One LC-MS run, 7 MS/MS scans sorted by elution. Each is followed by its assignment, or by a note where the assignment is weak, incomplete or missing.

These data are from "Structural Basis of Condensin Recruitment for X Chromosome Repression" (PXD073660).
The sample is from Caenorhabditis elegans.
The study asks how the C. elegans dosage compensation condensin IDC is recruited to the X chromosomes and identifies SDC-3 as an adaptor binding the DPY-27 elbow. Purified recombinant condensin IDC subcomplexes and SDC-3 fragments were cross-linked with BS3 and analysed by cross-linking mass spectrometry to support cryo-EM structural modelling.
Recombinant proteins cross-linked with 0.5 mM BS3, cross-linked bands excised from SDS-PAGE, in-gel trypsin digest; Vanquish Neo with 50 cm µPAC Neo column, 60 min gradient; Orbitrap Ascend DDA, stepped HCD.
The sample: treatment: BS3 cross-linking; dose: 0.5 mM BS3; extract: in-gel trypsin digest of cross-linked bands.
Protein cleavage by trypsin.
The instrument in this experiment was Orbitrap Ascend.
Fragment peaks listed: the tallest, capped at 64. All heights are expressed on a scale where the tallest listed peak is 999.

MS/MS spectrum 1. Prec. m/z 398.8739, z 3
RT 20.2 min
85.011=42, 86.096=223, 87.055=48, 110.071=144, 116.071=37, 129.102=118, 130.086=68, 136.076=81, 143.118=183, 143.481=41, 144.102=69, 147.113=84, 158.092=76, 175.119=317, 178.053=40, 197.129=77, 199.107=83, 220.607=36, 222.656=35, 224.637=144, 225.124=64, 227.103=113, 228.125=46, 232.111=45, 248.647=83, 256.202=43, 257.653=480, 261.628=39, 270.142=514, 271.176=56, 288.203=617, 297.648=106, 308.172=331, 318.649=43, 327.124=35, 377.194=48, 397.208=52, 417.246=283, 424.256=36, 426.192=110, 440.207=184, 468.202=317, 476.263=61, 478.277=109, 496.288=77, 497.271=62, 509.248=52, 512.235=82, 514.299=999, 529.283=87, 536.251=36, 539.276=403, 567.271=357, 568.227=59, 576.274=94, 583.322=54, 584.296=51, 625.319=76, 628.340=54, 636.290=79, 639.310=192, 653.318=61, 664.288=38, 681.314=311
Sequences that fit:
1) (+57.02)-IHC(+57.02)VNPEIR | 50%
2) IH(+57.02)C(+57.02)VNPEIR | 25%
These differ only in where the modification sits.
Marked peaks (first sequence):
  514.30 y(4)
  288.20 y(2)
  257.65 y(4)^2+
  539.28 a(4)
  567.27 b(4)
  308.17 b(2)
  468.20 b(3)
  175.12 y(1)
  681.31 b(5)
  417.25 y(3)
  86.10 immonium L/I
  440.21 a(3)
  143.12 a(1)
  110.07 immonium H
  227.10 int PE
  248.65 y(4)-H2O^2+
  199.11 int PE-CO
  496.29 y(4)-H2O
  158.09 y(1)-NH3
  497.27 y(4)-NH3
  653.32 a(5)
  271.18 y(2)-NH3
  628.34 y(5)
  87.06 immonium N
  664.29 b(5)-NH3

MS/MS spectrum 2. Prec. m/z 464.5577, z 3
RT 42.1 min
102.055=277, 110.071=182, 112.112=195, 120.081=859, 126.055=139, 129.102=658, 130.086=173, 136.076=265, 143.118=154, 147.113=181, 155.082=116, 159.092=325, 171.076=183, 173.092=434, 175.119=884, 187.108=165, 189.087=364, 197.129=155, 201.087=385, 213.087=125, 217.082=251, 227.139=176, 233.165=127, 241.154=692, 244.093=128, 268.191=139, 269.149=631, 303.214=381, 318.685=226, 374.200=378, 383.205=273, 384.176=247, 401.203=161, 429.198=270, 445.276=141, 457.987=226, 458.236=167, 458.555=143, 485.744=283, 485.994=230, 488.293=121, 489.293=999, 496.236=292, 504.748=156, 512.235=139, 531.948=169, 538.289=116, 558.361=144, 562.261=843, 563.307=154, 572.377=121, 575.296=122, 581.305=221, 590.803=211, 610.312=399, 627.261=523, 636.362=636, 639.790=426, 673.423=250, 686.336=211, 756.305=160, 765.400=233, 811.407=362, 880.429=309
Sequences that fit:
1) (+26.02)-IEDQDEFWKR | 65%
Marked peaks:
  489.29 y(3)
  175.12 y(1)
  120.08 immonium F
  562.26 y(8)^2+
  241.15 a(2)
  636.36 y(4)
  269.15 b(2)
  627.26 b(5)
  303.21 y(2)
  374.20 y(5)-H2O^2+
  159.09 immonium W
  880.43 y(6)
  496.24 y(7)-NH3^2+
  102.06 immonium E
  383.21 y(5)^2+
  384.18 b(3)
  765.40 y(5)
  318.69 y(4)^2+
  112.11 a(1)
  756.31 b(6)
  504.75 y(7)^2+
  458.56 prec-H2O^3+
  512.24 b(4)
  244.09 int DQ

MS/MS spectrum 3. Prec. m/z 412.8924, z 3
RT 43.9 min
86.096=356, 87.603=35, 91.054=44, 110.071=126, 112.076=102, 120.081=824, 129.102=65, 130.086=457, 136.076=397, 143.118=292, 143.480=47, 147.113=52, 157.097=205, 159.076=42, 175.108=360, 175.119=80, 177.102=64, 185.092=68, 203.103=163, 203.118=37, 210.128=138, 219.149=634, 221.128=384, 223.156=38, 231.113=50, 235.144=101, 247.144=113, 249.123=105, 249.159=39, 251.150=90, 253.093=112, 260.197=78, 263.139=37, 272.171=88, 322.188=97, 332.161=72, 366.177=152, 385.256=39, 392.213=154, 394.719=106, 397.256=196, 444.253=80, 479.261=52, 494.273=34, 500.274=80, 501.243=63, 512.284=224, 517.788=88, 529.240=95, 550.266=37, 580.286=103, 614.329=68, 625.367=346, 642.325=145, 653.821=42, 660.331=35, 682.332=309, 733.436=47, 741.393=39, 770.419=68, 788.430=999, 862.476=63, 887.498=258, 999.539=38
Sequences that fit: no reliable match

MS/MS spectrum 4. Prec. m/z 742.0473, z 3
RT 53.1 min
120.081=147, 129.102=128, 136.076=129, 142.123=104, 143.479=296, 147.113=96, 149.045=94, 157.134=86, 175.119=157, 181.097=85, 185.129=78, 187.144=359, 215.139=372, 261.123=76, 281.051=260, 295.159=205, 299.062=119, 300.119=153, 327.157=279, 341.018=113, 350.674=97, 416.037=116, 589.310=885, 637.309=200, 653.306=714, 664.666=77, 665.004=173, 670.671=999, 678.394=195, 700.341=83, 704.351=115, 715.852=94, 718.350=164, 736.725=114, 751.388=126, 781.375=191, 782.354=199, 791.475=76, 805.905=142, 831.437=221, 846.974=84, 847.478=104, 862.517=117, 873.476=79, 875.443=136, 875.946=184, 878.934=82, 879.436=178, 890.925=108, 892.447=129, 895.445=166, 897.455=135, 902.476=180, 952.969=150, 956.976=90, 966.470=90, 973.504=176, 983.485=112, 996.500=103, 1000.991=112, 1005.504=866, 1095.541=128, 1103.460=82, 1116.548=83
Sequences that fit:
1) ITP(+15.99)FTFHGVISNITEM(+15.99)KEK | 30%
Marked peaks:
  670.67 y(17)^3+
  1005.50 y(17)^2+
  215.14 b(2)
  187.14 a(2)
  781.38 y(6)
  875.95 y(15)^2+ M+1
  973.50 y(17)-CH4SO^2+
  120.08 immonium F
  875.44 y(15)^2+
  1095.54 y(9)
  129.10 y(1)-H2O
  751.39 y(13)^2+
  704.35 y(18)^3+
  996.50 y(17)-H2O^2+
  147.11 y(1)

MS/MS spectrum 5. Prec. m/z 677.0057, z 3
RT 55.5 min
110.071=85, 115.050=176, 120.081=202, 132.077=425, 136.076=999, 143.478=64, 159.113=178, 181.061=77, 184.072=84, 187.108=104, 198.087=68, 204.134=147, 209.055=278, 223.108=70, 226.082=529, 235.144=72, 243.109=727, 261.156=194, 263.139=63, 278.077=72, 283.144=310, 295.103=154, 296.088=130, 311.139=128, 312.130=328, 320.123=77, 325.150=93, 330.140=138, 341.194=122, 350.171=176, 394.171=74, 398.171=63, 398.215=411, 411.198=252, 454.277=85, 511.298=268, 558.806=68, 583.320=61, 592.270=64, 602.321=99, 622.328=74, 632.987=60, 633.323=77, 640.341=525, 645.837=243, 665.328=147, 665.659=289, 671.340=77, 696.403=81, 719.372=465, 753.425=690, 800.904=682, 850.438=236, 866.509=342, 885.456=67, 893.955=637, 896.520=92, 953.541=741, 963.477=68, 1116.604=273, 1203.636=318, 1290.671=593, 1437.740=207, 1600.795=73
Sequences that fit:
1) NQSVYFSSYSLLELHGK(+57.02) | 70%
2) NQSVYFSSYSLLELH(+57.02)GK | 5%
These differ only in where the modification sits.
Marked peaks (first sequence):
  136.08 immonium Y
  953.54 y(8)
  243.11 b(2)
  753.43 y(6)
  800.90 y(13)^2+
  893.96 y(15)^2+
  1290.67 y(11)
  226.08 b(2)-NH3
  640.34 y(5)
  719.37 y(12)^2+
  398.22 y(3)
  866.51 y(7)
  312.13 b(3)-H2O
  1203.64 y(10)
  283.14 int YF-CO
  1116.60 y(9)
  511.30 y(4)
  411.20 b(4)-H2O
  645.84 y(11)^2+
  850.44 y(14)^2+
  1437.74 y(12)
  120.08 immonium F
  261.16 y(2)
  350.17 int SVY
  204.13 y(1)
  330.14 b(3)
  311.14 int YF
  187.11 y(1)-NH3
  602.32 y(10)^2+
  110.07 immonium H
  622.33 y(5)-H2O
  1600.80 y(13)
  235.14 int VY-CO
  558.81 y(9)^2+
  592.27 b(5)
  263.14 int VY
  398.17 int YFS

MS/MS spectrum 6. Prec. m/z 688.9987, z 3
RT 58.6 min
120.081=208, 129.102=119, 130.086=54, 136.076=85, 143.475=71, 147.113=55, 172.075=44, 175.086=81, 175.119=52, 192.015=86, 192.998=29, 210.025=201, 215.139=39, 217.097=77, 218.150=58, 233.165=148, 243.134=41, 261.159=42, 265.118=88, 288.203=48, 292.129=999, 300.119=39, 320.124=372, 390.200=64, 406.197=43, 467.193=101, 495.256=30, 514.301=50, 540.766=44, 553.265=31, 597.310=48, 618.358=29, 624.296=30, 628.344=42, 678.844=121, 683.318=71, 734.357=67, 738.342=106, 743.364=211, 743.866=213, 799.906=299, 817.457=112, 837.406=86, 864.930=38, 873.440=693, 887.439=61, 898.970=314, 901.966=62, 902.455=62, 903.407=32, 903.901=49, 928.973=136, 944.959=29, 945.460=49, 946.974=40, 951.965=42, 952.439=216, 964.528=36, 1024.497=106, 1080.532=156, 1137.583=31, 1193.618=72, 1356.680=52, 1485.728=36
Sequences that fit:
1) (+57.02)-DFFIEYLKDVNENYAK | 45%
2) D(+57.02)FFIEYLKDVNENYAK | 45%
These differ only in where the modification sits.
Marked peaks (first sequence):
  292.13 a(2)
  873.44 y(14)^2+
  320.12 b(2)
  799.91 y(13)^2+
  952.44 y(8)
  743.87 y(12)^2+ M+1
  743.36 y(12)^2+
  120.08 immonium F
  1080.53 y(9)
  233.17 int FI-CO
  678.84 y(11)^2+
  129.10 y(1)-H2O
  738.34 y(6)
  467.19 b(3)
  837.41 y(7)
  136.08 immonium Y
  1193.62 y(10)
  734.36 y(12)-H2O^2+
  390.20 int FIE
  218.15 y(2)
  147.11 y(1)
  130.09 y(1)-NH3
  1356.68 y(11)
  597.31 y(10)^2+
  540.77 y(9)^2+
  406.20 int IEY
  261.16 int FI
  243.13 int IE
  946.97 y(15)^2+
  215.14 int IE-CO
  864.93 y(14)-NH3^2+
  1485.73 y(12)
  553.27 int FIEY
  495.26 y(4)
  624.30 y(5)

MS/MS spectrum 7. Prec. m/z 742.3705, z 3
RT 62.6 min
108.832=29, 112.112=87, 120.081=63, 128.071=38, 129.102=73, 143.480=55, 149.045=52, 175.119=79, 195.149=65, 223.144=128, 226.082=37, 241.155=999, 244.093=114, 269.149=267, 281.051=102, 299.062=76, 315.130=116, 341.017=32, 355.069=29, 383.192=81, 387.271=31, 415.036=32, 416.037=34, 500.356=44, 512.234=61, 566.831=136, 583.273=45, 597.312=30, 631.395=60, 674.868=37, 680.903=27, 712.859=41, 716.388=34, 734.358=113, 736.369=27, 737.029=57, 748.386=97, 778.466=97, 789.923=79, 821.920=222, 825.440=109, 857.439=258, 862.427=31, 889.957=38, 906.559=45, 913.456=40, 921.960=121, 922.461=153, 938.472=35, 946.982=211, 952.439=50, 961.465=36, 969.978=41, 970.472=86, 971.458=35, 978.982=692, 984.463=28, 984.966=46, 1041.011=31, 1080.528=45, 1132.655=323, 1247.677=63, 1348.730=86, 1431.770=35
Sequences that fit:
1) (+26.02)-EINEAFM(+15.99)TDPEKFMLLVR | 90%
Calculated mass: 2224.0908 Da | Intensity explained: 78%
Marked peaks:
  241.16 a(2)
  978.98 y(16)^2+
  1132.66 y(9)
  269.15 b(2)
  857.44 y(14)^2+
  821.92 y(13)^2+
  946.98 y(16)-CH4SO^2+
  922.46 y(15)^2+ M+1
  566.83 y(9)^2+
  921.96 y(15)^2+
  315.13 int NEA
  244.09 int NE
  825.44 y(14)-CH4SO^2+
  778.47 y(6)
  748.39 y(12)^2+
  970.47 y(16)-NH3^2+
  1348.73 y(11)
  383.19 b(3)
  175.12 y(1)
  789.92 y(13)-CH4SO^2+
  1247.68 y(10)
  120.08 immonium F
  512.23 b(4)
  631.40 y(5)
  906.56 y(7)
  583.27 b(5)
  500.36 y(4)
  969.98 y(16)-H2O^2+
  889.96 y(15)-CH4SO^2+
  128.07 a(1)
  226.08 int NE-H2O
  674.87 y(11)^2+
  1431.77 y(12)-CH4SO
  716.39 y(12)-CH4SO^2+
  387.27 y(3)
  736.37 prec-H2O^3+